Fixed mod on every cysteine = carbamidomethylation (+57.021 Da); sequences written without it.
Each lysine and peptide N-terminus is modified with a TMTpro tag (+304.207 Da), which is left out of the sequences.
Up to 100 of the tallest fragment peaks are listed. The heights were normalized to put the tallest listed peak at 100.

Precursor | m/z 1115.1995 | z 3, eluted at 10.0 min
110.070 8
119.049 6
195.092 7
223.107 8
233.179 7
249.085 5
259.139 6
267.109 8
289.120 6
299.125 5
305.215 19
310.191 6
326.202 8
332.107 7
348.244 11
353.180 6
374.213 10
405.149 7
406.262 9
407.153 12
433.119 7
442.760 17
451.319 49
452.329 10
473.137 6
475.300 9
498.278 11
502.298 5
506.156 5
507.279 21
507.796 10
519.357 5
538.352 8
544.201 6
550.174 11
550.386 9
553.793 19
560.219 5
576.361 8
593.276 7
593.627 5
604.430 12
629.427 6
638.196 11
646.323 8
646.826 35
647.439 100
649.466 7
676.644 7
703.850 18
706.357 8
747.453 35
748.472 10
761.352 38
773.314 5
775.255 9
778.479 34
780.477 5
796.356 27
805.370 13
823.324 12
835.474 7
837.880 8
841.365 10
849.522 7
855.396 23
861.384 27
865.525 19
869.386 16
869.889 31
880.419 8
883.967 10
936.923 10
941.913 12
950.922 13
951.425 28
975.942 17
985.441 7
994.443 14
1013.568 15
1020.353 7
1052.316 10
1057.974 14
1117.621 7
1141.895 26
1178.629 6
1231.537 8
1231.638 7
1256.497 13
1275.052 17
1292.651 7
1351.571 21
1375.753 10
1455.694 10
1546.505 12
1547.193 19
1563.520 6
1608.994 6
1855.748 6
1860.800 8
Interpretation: TLLDHEYDDDSEYNVDSYSMPVK
Estimated confidence: 99%
Precursor mass error: +0.9 ppm
Share of listed intensity explained: 45%
Bonds covered: 14 of 22
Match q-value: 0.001
Protein match: Clavesin-2 (CLVS2, Q5SYC1)
Protein positions: 264-286
Species: Homo sapiens
Observed mass: 3342.577 Da
Residues the ladder does not order: L2-D4, Y7-D8, S11-E12, N14-Y18
Fragment ions: 110.07 = immonium H | 305.22 = intact tag | 332.11 = internal DSE | 406.26 = b1 | 407.15 = internal EYN | 433.12 = internal DDDS | 442.76 = b5(2+) | 451.32 = y1 | 498.28 = b6-H2O(2+) | 507.28 = b6(2+) | 550.39 = y2 | 604.43 = a3 | 629.43 = y3-H2O | 646.32 = b8(2+) | 647.44 = y3 | 703.85 = b9(2+) | 747.45 = b4 | 761.35 = b10(2+) | 778.48 = y4 | 865.53 = y5 | 869.39 = b12(2+) | 869.89 = b12(2+) 13C | 941.91 = b13-H2O(2+) | 950.92 = b13(2+) | 951.43 = b13(2+) 13C | 1013.57 = b6 | 1231.54 = b18-NH3(2+) | 1275.05 = b19-NH3(2+)

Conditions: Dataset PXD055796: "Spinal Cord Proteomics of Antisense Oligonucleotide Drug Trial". Derived from Homo sapiens. Experimental condition: run type: fraction series; material: spinal cord tissue; extract: high-pH reversed-phase peptide fraction; fraction: 56. The proteins had been digested by trypsin. For these measurements the instrument was Orbitrap Astral and fragmentation was done by HCD.